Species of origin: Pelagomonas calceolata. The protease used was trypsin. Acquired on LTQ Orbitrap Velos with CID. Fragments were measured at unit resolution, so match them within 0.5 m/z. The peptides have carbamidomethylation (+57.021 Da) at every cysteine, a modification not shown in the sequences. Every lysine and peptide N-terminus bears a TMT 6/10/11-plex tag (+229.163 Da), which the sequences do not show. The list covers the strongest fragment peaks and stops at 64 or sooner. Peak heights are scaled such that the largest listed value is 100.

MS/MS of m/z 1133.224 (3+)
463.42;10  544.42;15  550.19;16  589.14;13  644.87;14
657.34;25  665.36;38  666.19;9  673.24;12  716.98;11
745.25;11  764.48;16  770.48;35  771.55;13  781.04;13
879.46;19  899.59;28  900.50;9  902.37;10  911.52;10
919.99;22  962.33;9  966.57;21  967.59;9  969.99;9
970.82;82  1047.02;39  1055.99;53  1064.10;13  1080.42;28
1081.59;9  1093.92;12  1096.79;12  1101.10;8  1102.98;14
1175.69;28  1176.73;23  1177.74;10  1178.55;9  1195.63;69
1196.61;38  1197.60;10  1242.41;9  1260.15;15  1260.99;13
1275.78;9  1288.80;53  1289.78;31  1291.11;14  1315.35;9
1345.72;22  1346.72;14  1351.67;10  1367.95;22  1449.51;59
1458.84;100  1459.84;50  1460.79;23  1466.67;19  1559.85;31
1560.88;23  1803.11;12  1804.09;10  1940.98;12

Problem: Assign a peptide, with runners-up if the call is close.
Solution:
1) SNLLLEM[+15.9949]ELGITGGEEDGVDNSDVDSSK | 99%

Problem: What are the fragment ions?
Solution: 463.42 is y2, 665.36 is y4, 764.48 is y5, 879.46 is y6, 1080.42 is y8, 1195.63 is y9, 1351.67 is y11, 1466.67 is y12, 919.99 is y16++, 970.82 is y17++, 544.42 is b3, 657.34 is b4, 770.48 is b5, 899.59 is b6, 1175.69 is b8, 1288.80 is b9, 1345.72 is b10, 1458.84 is b11, 1559.85 is b12, 902.37 is b15++, 1260.15 is b22++, 966.57 is y7 or b16++, 666.19 is y4 isotope, 771.55 is b5 isotope, 900.50 is b6 isotope, 1081.59 is y8 isotope, 1196.61 is y9 isotope, 1289.78 is b9 isotope, 1346.72 is b10 isotope, 1459.84 is b11 isotope, 1560.88 is b12 isotope

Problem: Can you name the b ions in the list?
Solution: b3, b4, b5, b6, b8, b9, b10, b11, b12, b15 and b22.

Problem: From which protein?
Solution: fructose-bisphosphate aldolase (PECAL_4P05500, A0A8J2X0B5), residues 226 to 253 (shared; other genes: 2).

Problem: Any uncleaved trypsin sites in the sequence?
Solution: Missed sites: 0.

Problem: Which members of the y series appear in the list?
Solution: y2, y4, y5, y6, y8, y9, y11, y12, y16 and y17.